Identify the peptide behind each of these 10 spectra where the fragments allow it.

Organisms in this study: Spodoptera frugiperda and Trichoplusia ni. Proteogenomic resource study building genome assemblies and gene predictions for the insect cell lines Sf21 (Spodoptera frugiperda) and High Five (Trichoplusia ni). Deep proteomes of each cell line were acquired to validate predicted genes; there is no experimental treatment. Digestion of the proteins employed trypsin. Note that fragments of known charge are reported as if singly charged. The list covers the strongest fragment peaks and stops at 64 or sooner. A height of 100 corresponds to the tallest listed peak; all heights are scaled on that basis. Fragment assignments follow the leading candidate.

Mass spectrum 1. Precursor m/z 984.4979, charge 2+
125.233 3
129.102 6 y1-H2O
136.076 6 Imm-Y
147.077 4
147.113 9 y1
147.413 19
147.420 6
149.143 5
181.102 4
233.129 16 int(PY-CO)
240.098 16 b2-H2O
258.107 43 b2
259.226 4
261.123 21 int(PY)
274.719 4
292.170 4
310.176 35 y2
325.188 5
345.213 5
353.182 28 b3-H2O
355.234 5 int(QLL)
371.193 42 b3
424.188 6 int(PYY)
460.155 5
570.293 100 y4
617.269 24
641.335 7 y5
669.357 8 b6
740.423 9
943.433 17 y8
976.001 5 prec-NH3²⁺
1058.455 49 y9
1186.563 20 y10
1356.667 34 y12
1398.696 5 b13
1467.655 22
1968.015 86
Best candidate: EQLLQGIKN[Deamidated]GNMAPYYK (prob. 98%)
PTMs: deamidation on N9

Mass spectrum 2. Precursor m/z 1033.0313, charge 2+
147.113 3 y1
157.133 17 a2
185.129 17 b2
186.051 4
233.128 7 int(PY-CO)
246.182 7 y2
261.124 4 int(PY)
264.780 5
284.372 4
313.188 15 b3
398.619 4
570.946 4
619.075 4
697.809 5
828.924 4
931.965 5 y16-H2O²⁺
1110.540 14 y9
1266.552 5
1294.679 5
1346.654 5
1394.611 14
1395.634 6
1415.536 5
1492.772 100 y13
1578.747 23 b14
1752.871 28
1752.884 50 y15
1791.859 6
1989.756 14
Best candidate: ALQPYPTAITQQEDQLVK with a sodium ion in place of a proton (+21.982 Da); the site is not settled (prob. 40%)

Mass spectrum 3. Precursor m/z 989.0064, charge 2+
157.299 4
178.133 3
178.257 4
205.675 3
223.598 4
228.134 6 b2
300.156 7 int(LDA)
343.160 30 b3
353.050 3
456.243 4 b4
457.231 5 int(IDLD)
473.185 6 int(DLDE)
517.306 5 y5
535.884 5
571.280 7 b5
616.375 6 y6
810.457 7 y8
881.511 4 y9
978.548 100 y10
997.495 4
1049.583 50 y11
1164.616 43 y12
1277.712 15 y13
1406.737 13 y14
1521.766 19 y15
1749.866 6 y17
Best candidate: [Carbamyl]-AIDLDELDAPAGHVLTGAR (prob. 75%)

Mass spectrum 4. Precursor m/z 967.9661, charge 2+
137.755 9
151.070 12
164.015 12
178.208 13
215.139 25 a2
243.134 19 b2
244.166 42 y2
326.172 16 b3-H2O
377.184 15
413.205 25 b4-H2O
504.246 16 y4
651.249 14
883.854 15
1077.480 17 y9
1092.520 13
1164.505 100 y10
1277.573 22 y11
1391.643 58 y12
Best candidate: ELTSINLSSN[Deamidated]EIEEMPK (prob. 80%)

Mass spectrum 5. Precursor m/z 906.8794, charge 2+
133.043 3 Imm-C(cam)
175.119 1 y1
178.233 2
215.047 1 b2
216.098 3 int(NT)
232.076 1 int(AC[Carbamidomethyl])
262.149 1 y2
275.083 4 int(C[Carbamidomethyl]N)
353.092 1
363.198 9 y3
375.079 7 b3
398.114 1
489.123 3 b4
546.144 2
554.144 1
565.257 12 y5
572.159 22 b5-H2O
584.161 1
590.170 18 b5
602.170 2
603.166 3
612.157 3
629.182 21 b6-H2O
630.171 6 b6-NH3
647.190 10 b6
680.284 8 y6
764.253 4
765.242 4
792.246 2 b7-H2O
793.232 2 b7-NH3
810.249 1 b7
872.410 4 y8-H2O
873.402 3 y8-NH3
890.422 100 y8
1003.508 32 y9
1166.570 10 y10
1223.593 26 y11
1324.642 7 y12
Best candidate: C[Pyro-carbamidomethyl]AC[Carbamidomethyl]NTGYLPIDSDTSR (prob. 75%)

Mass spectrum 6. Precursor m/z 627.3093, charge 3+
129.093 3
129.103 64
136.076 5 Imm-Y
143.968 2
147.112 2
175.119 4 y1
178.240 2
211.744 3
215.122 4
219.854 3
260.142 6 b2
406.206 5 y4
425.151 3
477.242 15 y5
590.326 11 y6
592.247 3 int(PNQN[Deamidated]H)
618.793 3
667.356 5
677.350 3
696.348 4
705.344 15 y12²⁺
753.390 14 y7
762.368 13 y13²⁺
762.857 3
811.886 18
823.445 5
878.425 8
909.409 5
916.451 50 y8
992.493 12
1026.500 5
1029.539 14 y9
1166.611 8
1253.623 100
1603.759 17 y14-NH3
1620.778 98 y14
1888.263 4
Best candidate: MKPNQN[Deamidated]HIYYIAGSSR (prob. 75%) or MKPNQ[Deamidated]NHIYYIAGSSR (prob. 15%) or MKPN[Deamidated]QNHIYYIAGSSR (prob. 10%)

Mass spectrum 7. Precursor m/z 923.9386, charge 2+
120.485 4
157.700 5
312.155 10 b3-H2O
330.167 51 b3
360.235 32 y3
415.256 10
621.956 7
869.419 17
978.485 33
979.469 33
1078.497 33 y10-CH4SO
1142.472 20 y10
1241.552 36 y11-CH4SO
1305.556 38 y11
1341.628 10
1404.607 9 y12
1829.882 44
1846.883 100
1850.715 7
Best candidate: LTDIVYYGNEGM[Oxidation]N[Deamidated]GKR (prob. 80%)

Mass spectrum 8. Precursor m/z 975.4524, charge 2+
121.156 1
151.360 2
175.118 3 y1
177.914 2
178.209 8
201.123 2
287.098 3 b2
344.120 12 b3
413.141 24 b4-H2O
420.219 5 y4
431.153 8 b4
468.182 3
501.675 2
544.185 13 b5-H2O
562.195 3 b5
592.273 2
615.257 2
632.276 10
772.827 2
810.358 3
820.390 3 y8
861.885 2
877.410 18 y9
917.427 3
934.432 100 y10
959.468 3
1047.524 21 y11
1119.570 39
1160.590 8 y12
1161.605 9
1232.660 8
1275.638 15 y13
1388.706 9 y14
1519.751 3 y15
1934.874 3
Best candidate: [Carbamyl]-DQGSMLDLIGGGSQQSASR (prob. 85%)
PTMs: carbamylation on the N-terminus

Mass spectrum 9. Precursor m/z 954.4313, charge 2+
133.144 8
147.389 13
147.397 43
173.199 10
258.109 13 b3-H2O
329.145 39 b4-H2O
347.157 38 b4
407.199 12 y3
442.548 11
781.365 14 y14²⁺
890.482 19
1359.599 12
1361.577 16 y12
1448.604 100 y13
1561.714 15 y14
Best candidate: SSTAISTDTGTLTENMEK with a sodium ion in place of a proton (+21.982 Da); the site is not settled (prob. 40%)

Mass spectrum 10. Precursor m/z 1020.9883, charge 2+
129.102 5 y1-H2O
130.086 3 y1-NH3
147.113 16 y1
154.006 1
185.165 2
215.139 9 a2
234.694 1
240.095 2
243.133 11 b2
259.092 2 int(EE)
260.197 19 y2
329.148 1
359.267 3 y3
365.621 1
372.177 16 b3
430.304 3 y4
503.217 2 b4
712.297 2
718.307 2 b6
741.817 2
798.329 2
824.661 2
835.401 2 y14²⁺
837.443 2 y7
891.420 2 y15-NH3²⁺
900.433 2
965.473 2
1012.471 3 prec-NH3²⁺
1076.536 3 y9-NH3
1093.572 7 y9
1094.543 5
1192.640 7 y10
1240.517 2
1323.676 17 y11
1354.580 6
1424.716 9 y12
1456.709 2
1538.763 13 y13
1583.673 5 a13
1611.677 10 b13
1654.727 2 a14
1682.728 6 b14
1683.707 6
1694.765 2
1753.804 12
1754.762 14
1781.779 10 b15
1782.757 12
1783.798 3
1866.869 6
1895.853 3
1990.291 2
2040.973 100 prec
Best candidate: IEEMNTMVQQQQEAVIK plus a sodium ion in place of a proton (+21.982 Da), site not determined (prob. 90%)